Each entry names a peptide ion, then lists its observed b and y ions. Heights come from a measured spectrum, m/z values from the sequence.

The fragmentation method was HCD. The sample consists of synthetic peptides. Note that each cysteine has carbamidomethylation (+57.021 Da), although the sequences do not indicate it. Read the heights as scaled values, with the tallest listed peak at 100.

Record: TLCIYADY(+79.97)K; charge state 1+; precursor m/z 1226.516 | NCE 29
(375.170,16.0) <b3>,(390.142,88.0) <y2>,(488.254,10.0) <b4>,(505.169,64.0) <y3>,(576.207,100.0) <y4>,(722.354,14.0) <b6>
(739.270,89.0) <y5>,(837.381,24.0) <b7>,(852.354,39.0) <y6>,(1012.385,57.0) <y7>,(1080.411,10.0) <b8>

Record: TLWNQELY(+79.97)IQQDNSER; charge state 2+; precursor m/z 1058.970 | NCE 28
(175.119,11.0) <y1>,(215.139,11.0) <b2>,(391.194,8.0) <y3>,(505.237,29.0) <y4>,(515.261,11.0) <b4>,(620.263,41.0) <y5>
(643.320,12.0) <b5>,(748.322,52.0) <y6>,(772.362,11.0) <b6>,(876.381,100.0) <y7>,(885.446,8.0) <b7>,(951.905,24.0) <y14^2+>
(989.465,96.0) <y8>,(1128.476,10.0) <b8>,(1232.494,93.0) <y9>,(1241.560,7.0) <b9>,(1345.578,78.0) <y10>,(1474.621,23.0) <y11>
(1716.723,28.0) <y13>

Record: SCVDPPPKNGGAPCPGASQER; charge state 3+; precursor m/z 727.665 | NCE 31
(175.119,3.0) <y1>,(248.070,40.0) <b2>,(347.138,6.0) <b3>,(372.685,11.0) <y7^2+>,(452.701,4.0) <y8^2+>,(462.165,10.0) <b4>
(501.227,10.0) <y9^2+>,(519.252,3.0) <y4>,(559.218,1.0) <b5>,(590.289,2.0) <y5>,(647.311,7.0) <y6>,(656.271,2.0) <b6>
(714.836,2.0) <y14^2+>,(744.363,60.0) <y7>,(763.362,11.0) <y15^2+>,(811.889,48.0) <y16^2+>,(860.415,100.0) <y17^2+>,(904.394,6.0) <y8>
(1001.447,22.0) <y9>,(1180.542,5.0) <b12>,(1186.527,4.0) <y12>,(1300.570,4.0) <y13>,(1525.718,6.0) <y15>

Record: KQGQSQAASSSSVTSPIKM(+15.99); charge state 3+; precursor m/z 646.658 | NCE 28
(166.053,28.0) <y1>,(252.646,5.0) <y4^2+>,(294.148,35.0) <y2>,(329.169,4.0) <b6^2+>,(346.686,2.0) <y6^2+>,(364.688,10.0) <b7^2+>
(400.206,12.0) <b8^2+>,(407.232,3.0) <y3>,(442.241,5.0) <b4>,(443.723,12.0) <b9^2+>,(487.239,6.0) <b10^2+>,(504.285,59.0) <y4>
(529.273,3.0) <b5>,(530.755,4.0) <b11^2+>,(574.271,6.0) <b12^2+>,(591.317,51.0) <y5>,(605.803,12.0) <y12^2+>,(623.805,3.0) <b13^2+>
(641.321,3.0) <y13^2+>,(657.331,10.0) <b6>,(674.329,15.0) <b14^2+>,(692.365,100.0) <y6>,(728.369,18.0) <b7>,(766.371,4.0) <b16^2+>
(791.433,26.0) <y7>,(799.406,26.0) <b8>,(878.465,23.0) <y8>,(886.438,13.0) <b9>,(965.497,15.0) <y9>,(973.470,9.0) <b10>
(1052.529,11.0) <y10>,(1060.502,5.0) <b11>,(1139.561,10.0) <y11>,(1147.534,7.0) <b12>,(1210.598,2.0) <y12>,(1246.602,3.0) <b13>

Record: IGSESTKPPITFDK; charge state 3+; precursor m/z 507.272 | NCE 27
(147.113,3.0) <y1>,(171.113,9.0) <b2>,(258.145,2.0) <b3>,(262.140,2.0) <y2>,(409.226,12.0) <y7^2+>,(473.274,1.0) <y8^2+>
(510.256,4.0) <y4>,(567.314,11.0) <y10^2+>,(623.340,2.0) <y5>,(631.835,5.0) <y11^2+>,(675.351,26.0) <y12^2+>,(703.862,100.0) <y13^2+>
(720.393,5.0) <y6>,(817.445,25.0) <y7>,(945.540,2.0) <y8>,(1046.588,1.0) <y9>,(1133.620,1.0) <y10>

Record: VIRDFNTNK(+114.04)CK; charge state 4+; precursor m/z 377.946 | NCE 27
(147.113,23.0) <y1>,(185.134,3.0) <b3^2+>,(213.160,9.0) <b2>,(242.648,6.0) <b4^2+>,(275.144,6.0) <y3^2+>,(307.143,100.0) <y2>
(332.166,4.0) <y4^2+>,(373.203,9.0) <b6^2+>,(382.690,10.0) <y5^2+>,(423.727,4.0) <b7^2+>,(470.570,5.0) <y10^3+>,(480.749,4.0) <b8^2+>
(484.288,30.0) <b4>,(549.281,63.0) <y3>,(631.356,28.0) <b5>,(663.324,29.0) <y4>,(745.399,37.0) <b6>,(764.372,13.0) <y5>
(846.447,6.0) <b7>,(960.490,4.0) <b8>